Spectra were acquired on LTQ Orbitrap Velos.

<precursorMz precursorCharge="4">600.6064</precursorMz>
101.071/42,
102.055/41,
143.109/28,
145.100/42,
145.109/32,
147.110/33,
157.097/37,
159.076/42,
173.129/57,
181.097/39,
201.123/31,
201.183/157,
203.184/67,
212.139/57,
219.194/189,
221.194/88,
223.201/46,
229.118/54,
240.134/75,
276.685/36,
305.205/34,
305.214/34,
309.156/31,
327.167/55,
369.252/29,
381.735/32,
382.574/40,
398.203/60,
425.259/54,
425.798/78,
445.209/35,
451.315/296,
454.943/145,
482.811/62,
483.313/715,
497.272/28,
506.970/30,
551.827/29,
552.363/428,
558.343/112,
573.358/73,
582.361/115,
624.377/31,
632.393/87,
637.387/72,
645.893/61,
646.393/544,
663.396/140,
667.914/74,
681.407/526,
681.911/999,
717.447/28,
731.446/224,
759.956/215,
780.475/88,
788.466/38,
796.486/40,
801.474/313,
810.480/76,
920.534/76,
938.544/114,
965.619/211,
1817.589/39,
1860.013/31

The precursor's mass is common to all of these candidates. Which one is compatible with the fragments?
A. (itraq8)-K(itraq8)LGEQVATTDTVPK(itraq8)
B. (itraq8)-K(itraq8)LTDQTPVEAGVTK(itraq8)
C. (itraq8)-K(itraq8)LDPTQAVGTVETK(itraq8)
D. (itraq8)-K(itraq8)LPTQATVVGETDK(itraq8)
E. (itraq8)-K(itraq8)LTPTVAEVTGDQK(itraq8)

The answer is C. Matched ions (b and y): 5 for A, 5 for B, 15 for C, 4 for D and 3 for E.

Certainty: 0.99
Marked peaks: b7(2+) = 681.91; b3(2+) = 483.31; b6(2+) = 646.39; y3 = 681.41; y2 = 552.36; b10-H2O(2+) = 801.47; y1 = 451.32; b8(2+) = 731.45; b9(2+) = 759.96; b3 = 965.62; y3-H2O = 663.40; b5(2+) = 582.36; y6 = 938.54; y4 = 780.48; b2(2+) = 425.80; b10(2+) = 810.48; y6-H2O = 920.53; b5-H2O(2+) = 573.36; b6-H2O(2+) = 637.39; internal PTQA = 398.20; internal TV-CO = 173.13; internal PTQ = 327.17; internal LD = 229.12; internal GT = 159.08; immonium Q = 101.07; immonium E = 102.06; internal VG = 157.10; y2(2+) = 276.69; intact tag = 305.21; y4-H2O(2+) = 381.74; internal PTQ-H2O = 309.16; internal TV = 201.12; internal PTQAV = 497.27